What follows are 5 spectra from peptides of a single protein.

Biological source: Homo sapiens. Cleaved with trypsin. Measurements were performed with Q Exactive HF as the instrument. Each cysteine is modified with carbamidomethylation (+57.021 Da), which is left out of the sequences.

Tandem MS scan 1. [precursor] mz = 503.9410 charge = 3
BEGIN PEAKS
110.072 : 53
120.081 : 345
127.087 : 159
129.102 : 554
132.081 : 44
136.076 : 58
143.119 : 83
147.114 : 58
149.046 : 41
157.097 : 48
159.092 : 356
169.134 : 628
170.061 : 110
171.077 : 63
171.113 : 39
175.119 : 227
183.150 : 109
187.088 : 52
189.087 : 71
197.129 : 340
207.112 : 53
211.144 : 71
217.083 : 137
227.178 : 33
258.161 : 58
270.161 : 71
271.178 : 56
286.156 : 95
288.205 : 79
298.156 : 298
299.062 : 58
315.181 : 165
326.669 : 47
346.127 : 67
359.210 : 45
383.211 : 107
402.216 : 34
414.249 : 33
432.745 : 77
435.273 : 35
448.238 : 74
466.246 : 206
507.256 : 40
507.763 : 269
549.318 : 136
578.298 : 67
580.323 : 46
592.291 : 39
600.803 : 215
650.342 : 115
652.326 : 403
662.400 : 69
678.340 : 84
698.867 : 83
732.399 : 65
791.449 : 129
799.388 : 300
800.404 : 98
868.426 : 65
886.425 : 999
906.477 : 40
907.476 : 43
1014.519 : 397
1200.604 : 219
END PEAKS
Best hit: IPVWKSFFGCLR
Match probability: 99%
Peaks accounted for:
- y(1), 175.119
- y(2), 288.205
- y(3), 448.238
- y(5), 652.326
- y(5)++, 326.669
- y(6), 799.388
- y(7), 886.425
- y(8), 1014.519
- y(8)++, 507.763
- y(9), 1200.604
- y(9)++, 600.803
- y(10)++, 650.342
- y(11)++, 698.867
- y(11)+++, 466.246
- b(2), 211.144
- y(2)-NH3, 271.178
- y(7)-H2O, 868.426
- y(9)-NH3++, 592.291
- a(2), 183.150
- internal PV-CO, 169.134
- internal PV, 197.129
- internal VW-CO, 258.161
- internal VW, 286.156
- internal WK, 315.181
- internal PVW, 383.211
- internal WKS, 402.216
- internal VWK, 414.249
- imm F, 120.081
- imm W, 159.092

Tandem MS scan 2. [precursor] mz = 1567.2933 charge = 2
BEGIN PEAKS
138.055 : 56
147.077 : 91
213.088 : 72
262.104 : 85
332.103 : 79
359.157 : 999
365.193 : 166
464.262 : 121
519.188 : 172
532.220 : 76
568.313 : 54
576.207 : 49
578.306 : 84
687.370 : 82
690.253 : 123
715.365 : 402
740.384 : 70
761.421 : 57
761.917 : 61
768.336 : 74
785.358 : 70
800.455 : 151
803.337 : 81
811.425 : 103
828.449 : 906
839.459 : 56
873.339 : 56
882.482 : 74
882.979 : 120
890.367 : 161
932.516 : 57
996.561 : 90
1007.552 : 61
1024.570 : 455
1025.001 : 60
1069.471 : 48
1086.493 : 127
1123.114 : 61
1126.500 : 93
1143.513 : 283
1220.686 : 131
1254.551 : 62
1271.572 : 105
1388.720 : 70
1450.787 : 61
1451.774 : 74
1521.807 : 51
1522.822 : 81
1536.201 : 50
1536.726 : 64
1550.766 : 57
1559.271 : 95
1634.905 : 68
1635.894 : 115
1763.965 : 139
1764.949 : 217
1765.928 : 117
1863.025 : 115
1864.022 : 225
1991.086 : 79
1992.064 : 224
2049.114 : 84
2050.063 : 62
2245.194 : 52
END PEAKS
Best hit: NIHVNHIPVPVTEALEVQGPVSLNGCPDQ
Match probability: 99%
Peaks accounted for:
- y(1), 147.077
- y(2), 262.104
- y(3), 359.157
- y(4), 519.188
- y(5), 576.207
- y(6), 690.253
- y(7), 803.337
- y(8), 890.367
- y(10), 1086.493
- y(11), 1143.513
- y(12), 1271.572
- b(3), 365.193
- b(4), 464.262
- b(5), 578.306
- b(6), 715.365
- b(7), 828.449
- b(9), 1024.570
- b(11), 1220.686
- b(13), 1450.787
- b(14), 1521.807
- b(14)++, 761.421
- b(15), 1634.905
- b(16), 1763.965
- b(16)++, 882.482
- b(17), 1863.025
- b(18), 1991.086
- y(8)-NH3, 873.339
- y(10)-NH3, 1069.471
- y(12)-NH3, 1254.551
- b(7)-NH3, 811.425
- b(9)-NH3, 1007.552
- a(6), 687.370
- a(7), 800.455
- internal PD, 213.088
- internal NGC, 332.103
- internal PVSLNG, 568.313
- b(14)++ isotope, 761.917
- b(16)++ isotope, 882.979
- b(14) isotope, 1522.822
- b(17) isotope, 1864.022

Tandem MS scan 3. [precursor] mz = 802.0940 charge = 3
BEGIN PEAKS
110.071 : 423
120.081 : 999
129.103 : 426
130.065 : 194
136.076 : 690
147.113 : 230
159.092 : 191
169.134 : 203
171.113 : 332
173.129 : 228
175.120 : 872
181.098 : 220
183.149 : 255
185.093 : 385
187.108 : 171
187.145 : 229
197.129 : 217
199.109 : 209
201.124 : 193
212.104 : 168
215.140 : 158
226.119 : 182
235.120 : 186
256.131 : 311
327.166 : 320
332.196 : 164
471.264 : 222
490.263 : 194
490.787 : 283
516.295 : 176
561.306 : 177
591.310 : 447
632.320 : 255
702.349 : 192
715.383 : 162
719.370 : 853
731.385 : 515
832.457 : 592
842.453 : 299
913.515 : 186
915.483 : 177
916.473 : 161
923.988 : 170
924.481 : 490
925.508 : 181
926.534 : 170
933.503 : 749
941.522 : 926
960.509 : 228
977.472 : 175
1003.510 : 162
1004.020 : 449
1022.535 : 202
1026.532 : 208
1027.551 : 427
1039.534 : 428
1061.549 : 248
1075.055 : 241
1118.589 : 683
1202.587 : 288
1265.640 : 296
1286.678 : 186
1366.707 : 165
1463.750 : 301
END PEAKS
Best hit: VPTQPHAPIPTFGQTIQTTVDR
Match probability: 99%
Peaks accounted for:
- y(1), 175.120
- y(4), 490.263
- y(5), 591.310
- y(6), 719.370
- y(7), 832.457
- y(8), 933.503
- y(9), 1061.549
- y(10), 1118.589
- y(11), 1265.640
- y(12), 1366.707
- y(13), 1463.750
- b(2), 197.129
- b(7), 731.385
- b(9), 941.522
- b(9)++, 471.264
- b(12), 1286.678
- y(6)-NH3, 702.349
- y(8)-H2O, 915.483
- y(8)-NH3, 916.473
- b(11)-H2O++, 561.306
- a(2), 169.134
- internal PT-CO, 171.113
- internal TV-CO, 173.129
- internal PT-H2O, 181.098
- internal TI-CO, 187.145
- internal PT, 199.109
- internal TV, 201.124
- internal TI, 215.140
- internal QP, 226.119
- internal PH, 235.120
- internal PTQ, 327.166
- internal PHAPI, 516.295
- internal PTQPHA, 632.320
- imm H, 110.071
- imm F, 120.081

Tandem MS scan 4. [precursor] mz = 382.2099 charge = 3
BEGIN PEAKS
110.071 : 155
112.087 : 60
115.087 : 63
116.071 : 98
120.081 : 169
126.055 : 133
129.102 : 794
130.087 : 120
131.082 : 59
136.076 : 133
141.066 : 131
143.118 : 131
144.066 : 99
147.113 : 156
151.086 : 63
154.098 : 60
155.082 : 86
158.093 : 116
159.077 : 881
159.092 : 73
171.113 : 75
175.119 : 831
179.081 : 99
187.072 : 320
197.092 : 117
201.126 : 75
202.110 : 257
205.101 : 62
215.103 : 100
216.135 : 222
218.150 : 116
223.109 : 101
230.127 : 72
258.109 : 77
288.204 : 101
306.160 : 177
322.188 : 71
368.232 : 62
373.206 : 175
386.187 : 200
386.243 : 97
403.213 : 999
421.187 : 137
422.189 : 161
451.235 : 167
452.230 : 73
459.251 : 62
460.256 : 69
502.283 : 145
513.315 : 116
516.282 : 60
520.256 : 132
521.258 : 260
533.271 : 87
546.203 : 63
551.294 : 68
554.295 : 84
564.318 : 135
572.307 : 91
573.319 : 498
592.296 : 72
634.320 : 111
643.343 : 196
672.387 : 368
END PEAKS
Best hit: DAASKVAVPMR
Match probability: 99%
Peaks accounted for:
- y(1), 175.119
- y(2), 306.160
- y(3), 403.213
- y(3)++, 202.110
- y(4), 502.283
- y(5), 573.319
- y(6), 672.387
- b(2), 187.072
- b(3), 258.109
- b(6), 572.307
- b(7), 643.343
- y(1)-NH3, 158.093
- y(3)-NH3, 386.187
- b(6)-H2O, 554.295
- a(2), 159.077
- internal VA-CO, 143.118
- internal VA, 171.113
- internal SK, 216.135
- internal ASKV, 386.243
- imm R-NH3, 112.087

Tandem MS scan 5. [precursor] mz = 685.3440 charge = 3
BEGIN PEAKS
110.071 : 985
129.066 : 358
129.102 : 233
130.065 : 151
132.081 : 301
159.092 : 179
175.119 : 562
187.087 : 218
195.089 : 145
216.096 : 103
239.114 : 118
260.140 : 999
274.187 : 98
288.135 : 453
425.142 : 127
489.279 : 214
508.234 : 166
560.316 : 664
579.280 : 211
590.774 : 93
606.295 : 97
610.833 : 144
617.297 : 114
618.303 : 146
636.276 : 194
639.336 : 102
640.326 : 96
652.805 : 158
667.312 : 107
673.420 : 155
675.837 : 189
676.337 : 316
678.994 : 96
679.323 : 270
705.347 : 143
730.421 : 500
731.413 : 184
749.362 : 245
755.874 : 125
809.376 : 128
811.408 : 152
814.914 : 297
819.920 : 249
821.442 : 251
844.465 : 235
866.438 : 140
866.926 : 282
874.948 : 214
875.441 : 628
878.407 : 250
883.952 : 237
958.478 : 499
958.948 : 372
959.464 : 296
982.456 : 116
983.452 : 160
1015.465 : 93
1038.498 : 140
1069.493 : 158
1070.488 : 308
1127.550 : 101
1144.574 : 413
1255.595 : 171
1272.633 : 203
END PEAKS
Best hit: TWQKTHQGENNGLANSIR
Match probability: 99%
Peaks accounted for:
- y(1), 175.119
- y(4), 489.279
- y(5), 560.316
- y(7), 730.421
- y(8), 844.465
- y(11), 1144.574
- y(12), 1272.633
- y(13)++, 705.347
- y(14)++, 755.874
- y(15)++, 819.920
- y(16)++, 883.952
- b(2), 288.135
- y(11)-NH3, 1127.550
- y(12)-NH3, 1255.595
- y(15)-NH3++, 811.408
- y(16)-H2O++, 874.948
- y(16)-NH3++, 875.441
- a(2), 260.140
- internal TH, 239.114
- imm H, 110.071
- imm W, 159.092

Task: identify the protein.
Laminin subunit alpha-3 (LAMA3, Q16787).